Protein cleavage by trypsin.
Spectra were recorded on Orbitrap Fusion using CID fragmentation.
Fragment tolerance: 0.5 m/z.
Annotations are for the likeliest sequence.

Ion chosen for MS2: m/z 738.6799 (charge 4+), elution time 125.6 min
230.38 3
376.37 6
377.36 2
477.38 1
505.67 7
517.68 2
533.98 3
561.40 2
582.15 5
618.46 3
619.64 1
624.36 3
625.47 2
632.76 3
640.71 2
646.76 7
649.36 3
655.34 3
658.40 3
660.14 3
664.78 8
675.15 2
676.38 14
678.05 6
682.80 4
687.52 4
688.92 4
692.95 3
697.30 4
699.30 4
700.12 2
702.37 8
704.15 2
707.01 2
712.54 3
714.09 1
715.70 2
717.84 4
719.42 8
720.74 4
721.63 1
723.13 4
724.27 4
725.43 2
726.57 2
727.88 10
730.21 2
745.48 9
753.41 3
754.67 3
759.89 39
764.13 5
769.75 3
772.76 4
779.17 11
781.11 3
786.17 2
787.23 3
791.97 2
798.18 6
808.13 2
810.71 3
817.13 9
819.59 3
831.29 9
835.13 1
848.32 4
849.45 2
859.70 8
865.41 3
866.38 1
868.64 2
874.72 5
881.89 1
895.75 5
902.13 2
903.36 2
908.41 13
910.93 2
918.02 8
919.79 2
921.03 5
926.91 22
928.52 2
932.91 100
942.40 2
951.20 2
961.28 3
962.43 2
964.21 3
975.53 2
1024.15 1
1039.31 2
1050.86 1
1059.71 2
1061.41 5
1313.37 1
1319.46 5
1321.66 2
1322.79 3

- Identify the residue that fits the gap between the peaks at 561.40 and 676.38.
  The spacing comes out at 114.98. That corresponds to aspartate (D), residue mass 115.03.

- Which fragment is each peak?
  376.37 y(1) +K[TMT6plex]; 618.46 y(3) +LE; 719.42 y(4) +T; 831.29 y(10)++; 895.75 y(11)++ +E; 759.89 y(13)+++ +K[TMT6plex]E; 561.40 b(3) +[TMT6plex]-TTE; 676.38 b(4) +D; 664.78 b(11)+++; 745.48 b(13)+++ +LE; 779.17 b(14)+++ +T; 658.40 b(4)-H2O; 702.37 b(12)+++ or y(4)-NH3; 377.36 y(1) 13C; 619.64 y(3) 13C

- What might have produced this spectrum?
  [TMT6plex]-TTEDK[TMT6plex]EETIQK[TMT6plex]LETLEK[TMT6plex] (firm)

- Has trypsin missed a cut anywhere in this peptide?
  2 missed, following K5 and K11.

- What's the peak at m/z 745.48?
  That's b(13)+++ at m/z 745.48, in other words the first 13 residues (TTEDKEETIQKLE), charge 3+.